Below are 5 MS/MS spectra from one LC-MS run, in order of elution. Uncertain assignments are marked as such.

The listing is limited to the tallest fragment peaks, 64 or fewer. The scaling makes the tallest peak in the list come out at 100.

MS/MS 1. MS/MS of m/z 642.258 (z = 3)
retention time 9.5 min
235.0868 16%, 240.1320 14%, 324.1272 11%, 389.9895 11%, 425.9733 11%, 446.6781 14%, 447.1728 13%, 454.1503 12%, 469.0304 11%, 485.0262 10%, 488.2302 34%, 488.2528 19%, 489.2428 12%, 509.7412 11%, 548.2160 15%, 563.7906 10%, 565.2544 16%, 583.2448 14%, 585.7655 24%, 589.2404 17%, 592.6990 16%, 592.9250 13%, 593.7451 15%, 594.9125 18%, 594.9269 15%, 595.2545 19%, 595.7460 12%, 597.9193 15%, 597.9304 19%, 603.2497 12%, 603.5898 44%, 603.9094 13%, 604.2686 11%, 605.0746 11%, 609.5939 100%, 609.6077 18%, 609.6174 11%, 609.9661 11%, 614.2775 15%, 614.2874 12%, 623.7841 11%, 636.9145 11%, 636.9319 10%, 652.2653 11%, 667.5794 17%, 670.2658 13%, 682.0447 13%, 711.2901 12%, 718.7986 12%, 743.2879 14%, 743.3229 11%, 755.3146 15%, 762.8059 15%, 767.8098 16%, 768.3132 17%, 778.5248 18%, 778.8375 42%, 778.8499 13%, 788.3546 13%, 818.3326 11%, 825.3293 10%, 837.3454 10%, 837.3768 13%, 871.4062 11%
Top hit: DHAEEGTS[Phospho]EDGTKPDEK - weak or DHAEEGTSEDGT[Phospho]KPDEK - very weak or DHAEEGT[Phospho]SEDGTKPDEK - very weak
Same sequence; the site is what is uncertain.
Precursor neutral mass: 1923.752 Da
Annotated peaks (best match):
235.0868 16% "b2-H2O", 240.1320 14% "unassigned", 324.1272 11% "b3", 389.9895 11% "unassigned", 425.9733 11% "unassigned", 446.6781 14% "unassigned", 447.1728 13% "unassigned", 454.1503 12% "b8²⁺", 469.0304 11% "unassigned", 485.0262 10% "unassigned", 488.2302 34% "y4", 488.2528 19% "unassigned", 489.2428 12% "unassigned", 509.7412 11% "y9²⁺", 548.2160 15% "unassigned", 563.7906 10% "unassigned", 565.2544 16% "unassigned", 583.2448 14% "unassigned", 585.7655 24% "unassigned", 589.2404 17% "unassigned", 592.6990 16% "unassigned", 592.9250 13% "unassigned", 593.7451 15% "unassigned", 594.9125 18% "unassigned", 594.9269 15% "unassigned", 595.2545 19% "unassigned", 595.7460 12% "unassigned", 597.9193 15% "unassigned", 597.9304 19% "unassigned", 603.2497 12% "unassigned", 603.5898 44% "unassigned", 603.9094 13% "y16³⁺", 604.2686 11% "unassigned", 605.0746 11% "unassigned", 609.5939 100% "p-H3PO4³⁺", 609.6077 18% "unassigned", 609.6174 11% "unassigned", 609.9661 11% "unassigned", 614.2775 15% "unassigned", 614.2874 12% "unassigned", 623.7841 11% "unassigned", 636.9145 11% "unassigned", 636.9319 10% "unassigned", 652.2653 11% "unassigned", 667.5794 17% "unassigned", 670.2658 13% "b13-H3PO4²⁺", 682.0447 13% "unassigned", 711.2901 12% "unassigned", 718.7986 12% "b14-H3PO4²⁺", 743.2879 14% "unassigned", 743.3229 11% "unassigned", 755.3146 15% "unassigned", 762.8059 15% "unassigned", 767.8098 16% "unassigned", 768.3132 17% "unassigned", 778.5248 18% "unassigned", 778.8375 42% "unassigned", 778.8499 13% "unassigned", 788.3546 13% "unassigned", 818.3326 11% "unassigned", 825.3293 10% "unassigned", 837.3454 10% "unassigned", 837.3768 13% "unassigned", 871.4062 11% "y8-H2O"

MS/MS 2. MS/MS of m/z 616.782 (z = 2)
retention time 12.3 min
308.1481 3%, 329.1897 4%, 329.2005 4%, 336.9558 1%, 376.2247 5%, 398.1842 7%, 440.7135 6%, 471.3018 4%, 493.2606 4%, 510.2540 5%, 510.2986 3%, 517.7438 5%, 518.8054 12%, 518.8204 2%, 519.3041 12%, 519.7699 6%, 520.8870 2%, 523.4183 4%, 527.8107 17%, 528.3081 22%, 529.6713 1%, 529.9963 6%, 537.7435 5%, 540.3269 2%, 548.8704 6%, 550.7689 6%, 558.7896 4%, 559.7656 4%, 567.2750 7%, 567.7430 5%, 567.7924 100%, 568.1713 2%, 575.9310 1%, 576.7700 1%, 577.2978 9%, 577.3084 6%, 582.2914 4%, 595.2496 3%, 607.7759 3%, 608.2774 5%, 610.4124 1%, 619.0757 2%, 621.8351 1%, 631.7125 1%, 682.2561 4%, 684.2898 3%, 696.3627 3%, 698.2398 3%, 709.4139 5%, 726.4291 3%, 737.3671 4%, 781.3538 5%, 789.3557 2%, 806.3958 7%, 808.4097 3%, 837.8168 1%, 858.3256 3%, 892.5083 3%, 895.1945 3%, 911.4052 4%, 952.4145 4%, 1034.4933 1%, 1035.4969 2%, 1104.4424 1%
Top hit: KS[Phospho]RVSVS[Phospho]PGR - moderate or KSRVS[Phospho]VS[Phospho]PGR - very weak
Same sequence; the site is what is uncertain.
Precursor neutral mass: 1231.549 Da
Annotated peaks (best match):
308.1481 3% "unassigned", 329.1897 4% "y3", 329.2005 4% "unassigned", 336.9558 1% "unassigned", 376.2247 5% "unassigned", 398.1842 7% "unassigned", 440.7135 6% "unassigned", 471.3018 4% "unassigned", 493.2606 4% "unassigned", 510.2540 5% "unassigned", 510.2986 3% "unassigned", 517.7438 5% "unassigned", 518.8054 12% "unassigned", 518.8204 2% "unassigned", 519.3041 12% "unassigned", 519.7699 6% "unassigned", 520.8870 2% "unassigned", 523.4183 4% "unassigned", 527.8107 17% "unassigned", 528.3081 22% "unassigned", 529.6713 1% "unassigned", 529.9963 6% "unassigned", 537.7435 5% "unassigned", 540.3269 2% "b5-H3PO4", 548.8704 6% "unassigned", 550.7689 6% "unassigned", 558.7896 4% "unassigned", 559.7656 4% "unassigned", 567.2750 7% "unassigned", 567.7430 5% "unassigned", 567.7924 100% "p-H3PO4²⁺", 568.1713 2% "unassigned", 575.9310 1% "unassigned", 576.7700 1% "unassigned", 577.2978 9% "unassigned", 577.3084 6% "unassigned", 582.2914 4% "unassigned", 595.2496 3% "y5", 607.7759 3% "p-H2O²⁺", 608.2774 5% "p-NH3²⁺", 610.4124 1% "unassigned", 619.0757 2% "unassigned", 621.8351 1% "unassigned", 631.7125 1% "unassigned", 682.2561 4% "unassigned", 684.2898 3% "unassigned", 696.3627 3% "unassigned", 698.2398 3% "unassigned", 709.4139 5% "unassigned", 726.4291 3% "unassigned", 737.3671 4% "b6", 781.3538 5% "y7", 789.3557 2% "unassigned", 806.3958 7% "b7-H3PO4", 808.4097 3% "unassigned", 837.8168 1% "unassigned", 858.3256 3% "unassigned", 892.5083 3% "unassigned", 895.1945 3% "unassigned", 911.4052 4% "unassigned", 952.4145 4% "unassigned", 1034.4933 1% "unassigned", 1035.4969 2% "unassigned", 1104.4424 1% "y9"

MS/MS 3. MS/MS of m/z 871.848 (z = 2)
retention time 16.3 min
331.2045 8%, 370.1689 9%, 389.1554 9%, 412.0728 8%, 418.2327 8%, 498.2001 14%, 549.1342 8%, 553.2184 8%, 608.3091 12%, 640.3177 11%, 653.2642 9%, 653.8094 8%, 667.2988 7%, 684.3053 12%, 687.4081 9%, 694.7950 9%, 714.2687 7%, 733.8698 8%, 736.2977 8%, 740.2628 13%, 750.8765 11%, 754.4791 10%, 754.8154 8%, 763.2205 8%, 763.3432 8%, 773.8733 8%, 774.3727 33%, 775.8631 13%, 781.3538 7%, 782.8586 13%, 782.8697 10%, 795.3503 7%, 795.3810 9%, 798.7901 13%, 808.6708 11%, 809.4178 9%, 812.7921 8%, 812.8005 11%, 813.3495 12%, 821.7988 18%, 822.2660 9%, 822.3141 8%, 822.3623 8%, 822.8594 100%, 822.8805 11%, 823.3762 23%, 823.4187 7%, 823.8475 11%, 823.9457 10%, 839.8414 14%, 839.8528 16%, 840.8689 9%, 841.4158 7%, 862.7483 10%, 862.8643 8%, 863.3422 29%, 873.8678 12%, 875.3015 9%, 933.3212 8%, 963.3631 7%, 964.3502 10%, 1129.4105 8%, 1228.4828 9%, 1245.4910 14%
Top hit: FM[Oxidation]EQSRS[Phospho]PSVS[Phospho]PSK - weak or FM[Oxidation]EQSRS[Phospho]PS[Phospho]VSPSK - very weak or FM[Oxidation]EQSRS[Phospho]PSVSPS[Phospho]K - very weak
Same sequence; the site is what is uncertain.
Precursor neutral mass: 1741.681 Da
Annotated peaks (best match):
331.2045 8% "y3", 370.1689 9% "unassigned", 389.1554 9% "unassigned", 412.0728 8% "unassigned", 418.2327 8% "unassigned", 498.2001 14% "y4", 549.1342 8% "unassigned", 553.2184 8% "unassigned", 608.3091 12% "unassigned", 640.3177 11% "unassigned", 653.2642 9% "unassigned", 653.8094 8% "unassigned", 667.2988 7% "unassigned", 684.3053 12% "y6", 687.4081 9% "unassigned", 694.7950 9% "unassigned", 714.2687 7% "unassigned", 733.8698 8% "unassigned", 736.2977 8% "unassigned", 740.2628 13% "unassigned", 750.8765 11% "unassigned", 754.4791 10% "unassigned", 754.8154 8% "unassigned", 763.2205 8% "unassigned", 763.3432 8% "y7-H2O", 773.8733 8% "unassigned", 774.3727 33% "unassigned", 775.8631 13% "unassigned", 781.3538 7% "y7", 782.8586 13% "unassigned", 782.8697 10% "unassigned", 795.3503 7% "b6", 795.3810 9% "unassigned", 798.7901 13% "b13²⁺", 808.6708 11% "unassigned", 809.4178 9% "unassigned", 812.7921 8% "unassigned", 812.8005 11% "unassigned", 813.3495 12% "unassigned", 821.7988 18% "unassigned", 822.2660 9% "unassigned", 822.3141 8% "unassigned", 822.3623 8% "unassigned", 822.8594 100% "p-H3PO4²⁺", 822.8805 11% "unassigned", 823.3762 23% "unassigned", 823.4187 7% "unassigned", 823.8475 11% "unassigned", 823.9457 10% "unassigned", 839.8414 14% "unassigned", 839.8528 16% "p-CH4SO²⁺", 840.8689 9% "unassigned", 841.4158 7% "unassigned", 862.7483 10% "unassigned", 862.8643 8% "unassigned", 863.3422 29% "p-NH3²⁺", 873.8678 12% "unassigned", 875.3015 9% "unassigned", 933.3212 8% "unassigned", 963.3631 7% "unassigned", 964.3502 10% "unassigned", 1129.4105 8% "b9-NH3", 1228.4828 9% "b10-NH3", 1245.4910 14% "b10"

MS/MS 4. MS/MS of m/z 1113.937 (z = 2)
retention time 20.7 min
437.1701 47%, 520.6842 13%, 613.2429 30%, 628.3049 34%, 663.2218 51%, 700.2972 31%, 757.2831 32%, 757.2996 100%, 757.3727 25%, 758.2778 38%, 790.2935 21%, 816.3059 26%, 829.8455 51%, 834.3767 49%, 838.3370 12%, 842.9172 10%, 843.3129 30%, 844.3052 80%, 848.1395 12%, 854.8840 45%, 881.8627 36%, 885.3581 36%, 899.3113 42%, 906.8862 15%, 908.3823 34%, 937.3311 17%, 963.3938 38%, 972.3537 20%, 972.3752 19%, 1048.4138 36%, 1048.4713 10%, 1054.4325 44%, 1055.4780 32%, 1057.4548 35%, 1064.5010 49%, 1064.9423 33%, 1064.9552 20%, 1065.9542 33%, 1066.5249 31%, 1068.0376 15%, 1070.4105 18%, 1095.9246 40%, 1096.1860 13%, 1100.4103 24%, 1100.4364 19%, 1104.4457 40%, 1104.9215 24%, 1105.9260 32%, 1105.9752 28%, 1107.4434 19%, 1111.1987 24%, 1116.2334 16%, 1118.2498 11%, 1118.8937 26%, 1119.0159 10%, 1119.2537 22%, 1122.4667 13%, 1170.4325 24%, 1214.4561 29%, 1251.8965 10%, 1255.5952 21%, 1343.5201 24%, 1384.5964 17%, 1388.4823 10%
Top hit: DADYSYEQQNQQGSMS[Phospho]PAK - strong
Calculated monoisotopic mass: 2225.8573 Da; Precursor neutral mass: 2225.859 Da
Annotated peaks:
437.1701 47% "ADYS internal", 520.6842 13% "unassigned", 613.2429 30% "y5", 628.3049 34% "unassigned", 663.2218 51% "unassigned", 700.2972 31% "unassigned", 757.2831 32% "unassigned", 757.2996 100% "y7", 757.3727 25% "unassigned", 758.2778 38% "unassigned", 790.2935 21% "unassigned", 816.3059 26% "a7", 829.8455 51% "y14-NH3²⁺", 834.3767 49% "unassigned", 838.3370 12% "y14²⁺", 842.9172 10% "unassigned", 843.3129 30% "unassigned", 844.3052 80% "b7", 848.1395 12% "unassigned", 854.8840 45% "unassigned", 881.8627 36% "y15²⁺", 885.3581 36% "y8", 899.3113 42% "unassigned", 906.8862 15% "unassigned", 908.3823 34% "unassigned", 937.3311 17% "unassigned", 963.3938 38% "y16²⁺", 972.3537 20% "b8", 972.3752 19% "unassigned", 1048.4138 36% "unassigned", 1048.4713 10% "unassigned", 1054.4325 44% "unassigned", 1055.4780 32% "unassigned", 1057.4548 35% "unassigned", 1064.5010 49% "unassigned", 1064.9423 33% "p-H3PO4²⁺", 1064.9552 20% "unassigned", 1065.9542 33% "unassigned", 1066.5249 31% "unassigned", 1068.0376 15% "unassigned", 1070.4105 18% "unassigned", 1095.9246 40% "unassigned", 1096.1860 13% "unassigned", 1100.4103 24% "b9", 1100.4364 19% "unassigned", 1104.4457 40% "unassigned", 1104.9215 24% "p-H2O²⁺", 1105.9260 32% "unassigned", 1105.9752 28% "unassigned", 1107.4434 19% "unassigned", 1111.1987 24% "unassigned", 1116.2334 16% "unassigned", 1118.2498 11% "unassigned", 1118.8937 26% "unassigned", 1119.0159 10% "unassigned", 1119.2537 22% "unassigned", 1122.4667 13% "unassigned", 1170.4325 24% "unassigned", 1214.4561 29% "b10", 1251.8965 10% "unassigned", 1255.5952 21% "unassigned", 1343.5201 24% "unassigned", 1384.5964 17% "unassigned", 1388.4823 10% "unassigned"

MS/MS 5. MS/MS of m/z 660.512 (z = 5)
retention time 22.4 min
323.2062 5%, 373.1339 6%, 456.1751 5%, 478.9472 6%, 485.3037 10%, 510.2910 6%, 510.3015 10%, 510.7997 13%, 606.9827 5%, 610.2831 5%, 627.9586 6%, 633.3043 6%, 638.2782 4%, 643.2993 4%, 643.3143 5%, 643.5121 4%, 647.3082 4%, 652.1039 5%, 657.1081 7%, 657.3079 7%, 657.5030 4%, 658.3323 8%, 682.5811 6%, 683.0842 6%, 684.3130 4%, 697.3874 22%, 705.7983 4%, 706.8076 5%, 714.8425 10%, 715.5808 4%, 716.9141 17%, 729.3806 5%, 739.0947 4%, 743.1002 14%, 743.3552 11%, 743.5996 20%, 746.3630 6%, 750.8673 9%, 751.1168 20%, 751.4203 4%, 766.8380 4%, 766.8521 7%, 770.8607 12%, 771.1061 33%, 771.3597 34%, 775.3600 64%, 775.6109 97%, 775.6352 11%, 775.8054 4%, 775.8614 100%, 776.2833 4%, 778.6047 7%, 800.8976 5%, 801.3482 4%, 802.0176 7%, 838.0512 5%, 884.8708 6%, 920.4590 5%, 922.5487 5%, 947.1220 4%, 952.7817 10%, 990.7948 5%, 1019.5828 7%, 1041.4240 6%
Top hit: SLENETLNKEEDC[Carbamidomethyl]HS[Phospho]PTSKPPKPDQPLK - weak or S[Phospho]LENETLNKEEDC[Carbamidomethyl]HSPTSKPPKPDQPLK - very weak or SLENET[Phospho]LNKEEDC[Carbamidomethyl]HSPTSKPPKPDQPLK - very weak
Same sequence; the site is what is uncertain.
Precursor neutral mass: 3297.524 Da
Annotated peaks (best match):
323.2062 5% "unassigned", 373.1339 6% "unassigned", 456.1751 5% "unassigned", 478.9472 6% "unassigned", 485.3037 10% "y4", 510.2910 6% "unassigned", 510.3015 10% "y9²⁺", 510.7997 13% "unassigned", 606.9827 5% "unassigned", 610.2831 5% "unassigned", 627.9586 6% "unassigned", 633.3043 6% "unassigned", 638.2782 4% "unassigned", 643.2993 4% "unassigned", 643.3143 5% "unassigned", 643.5121 4% "unassigned", 647.3082 4% "unassigned", 652.1039 5% "unassigned", 657.1081 7% "p-NH3⁵⁺", 657.3079 7% "p-NH3⁵⁺ iso1", 657.5030 4% "p-NH3⁵⁺ iso2", 658.3323 8% "unassigned", 682.5811 6% "unassigned", 683.0842 6% "unassigned", 684.3130 4% "unassigned", 697.3874 22% "y6", 705.7983 4% "unassigned", 706.8076 5% "unassigned", 714.8425 10% "unassigned", 715.5808 4% "unassigned", 716.9141 17% "y13²⁺", 729.3806 5% "unassigned", 739.0947 4% "unassigned", 743.1002 14% "unassigned", 743.3552 11% "unassigned", 743.5996 20% "unassigned", 746.3630 6% "unassigned", 750.8673 9% "unassigned", 751.1168 20% "unassigned", 751.4203 4% "y14-H3PO4²⁺", 766.8380 4% "unassigned", 766.8521 7% "unassigned", 770.8607 12% "unassigned", 771.1061 33% "unassigned", 771.3597 34% "unassigned", 775.3600 64% "unassigned", 775.6109 97% "unassigned", 775.6352 11% "unassigned", 775.8054 4% "unassigned", 775.8614 100% "unassigned", 776.2833 4% "unassigned", 778.6047 7% "unassigned", 800.8976 5% "unassigned", 801.3482 4% "unassigned", 802.0176 7% "unassigned", 838.0512 5% "y21³⁺", 884.8708 6% "b15-H3PO4²⁺", 920.4590 5% "unassigned", 922.5487 5% "y8", 947.1220 4% "unassigned", 952.7817 10% "unassigned", 990.7948 5% "unassigned", 1019.5828 7% "y9", 1041.4240 6% "unassigned"

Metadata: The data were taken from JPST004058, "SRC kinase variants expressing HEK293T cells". The material is from Homo sapiens. Sample conditions: strain: HEK293T; material: cell lysate; extract: TiO2 phosphopeptide enrichment; genotype: GFP only (control). Proteins were subjected to digestion with trypsin.